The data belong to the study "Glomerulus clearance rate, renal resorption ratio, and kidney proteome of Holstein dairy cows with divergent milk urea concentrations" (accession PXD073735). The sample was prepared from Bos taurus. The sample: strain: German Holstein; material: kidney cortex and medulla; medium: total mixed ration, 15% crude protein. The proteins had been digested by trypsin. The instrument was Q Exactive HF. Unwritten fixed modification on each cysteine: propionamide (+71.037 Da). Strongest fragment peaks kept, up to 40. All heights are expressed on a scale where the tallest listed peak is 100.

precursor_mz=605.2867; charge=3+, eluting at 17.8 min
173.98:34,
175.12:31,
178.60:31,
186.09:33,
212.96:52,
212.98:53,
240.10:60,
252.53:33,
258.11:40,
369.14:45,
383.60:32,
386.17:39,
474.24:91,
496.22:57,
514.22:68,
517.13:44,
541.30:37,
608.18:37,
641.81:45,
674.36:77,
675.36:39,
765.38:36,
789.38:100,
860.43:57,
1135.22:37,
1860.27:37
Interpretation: QQEQPGQGTADTVNGQR
How sure: 0.90
Elemental formula: C71H116N26O30; Theoretical neutral mass: 1812.8351 Da; Error: +1.8 ppm; Bond coverage: 7 of 16; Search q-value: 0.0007; Protein: Lipopolysaccharide-responsive and beige-like anchor protein (LRBA, A0A3Q1MGD3); Location: 1279-1295; Organism: Bos taurus; Residues the ladder does not order: Q1-E3, P5-T9, T12-V13, N14-Q16
Identified fragments: 175.12 -> y1, 186.09 -> int. GQ, 240.10 -> b2-NH3, 258.11 -> int. QE, 369.14 -> b3-NH3, 386.17 -> b3, 474.24 -> y4, 496.22 -> b4-H2O, 514.22 -> b4, 641.81 -> y13-H2O++, 674.36 -> y6, 789.38 -> y7, 860.43 -> y8